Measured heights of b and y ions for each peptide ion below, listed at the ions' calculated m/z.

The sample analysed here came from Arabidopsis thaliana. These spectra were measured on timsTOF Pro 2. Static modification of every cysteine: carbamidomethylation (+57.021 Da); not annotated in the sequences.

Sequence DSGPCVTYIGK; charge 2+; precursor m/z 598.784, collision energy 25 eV
'317.2183','95' y3
'480.2816','36' y4
'581.3293','91' y5
'680.3978','56' y6
'840.4284','80' y7
'880.3505','71' b8
'937.4811','37' y8
'993.4346','100' b9
'994.5026','60' y9

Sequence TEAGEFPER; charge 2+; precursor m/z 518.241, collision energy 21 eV
'231.0975','69' b2
'548.2827','40' y4
'677.3253','48' y5
'734.3468','11' y6
'805.3839','100' y7

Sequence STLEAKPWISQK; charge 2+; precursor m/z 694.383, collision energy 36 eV
'302.1711','79' b3
'362.2034','78' y3
'431.2137','76' b4
'475.2875','67' y4
'630.3457','75' b6
'758.4196','94' y6
'886.5145','100' y7
'957.5516','77' y8
'1086.5942','79' y9
'1199.6783','9' y10

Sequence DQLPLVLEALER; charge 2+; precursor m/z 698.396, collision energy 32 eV
'357.1768','72' b3
'567.3137','100' b5
'617.3253','93' y5
'730.4094','43' y6
'829.4778','71' y7
'942.5618','65' y8
'1039.6146','60' y9
'1152.6987','53' y10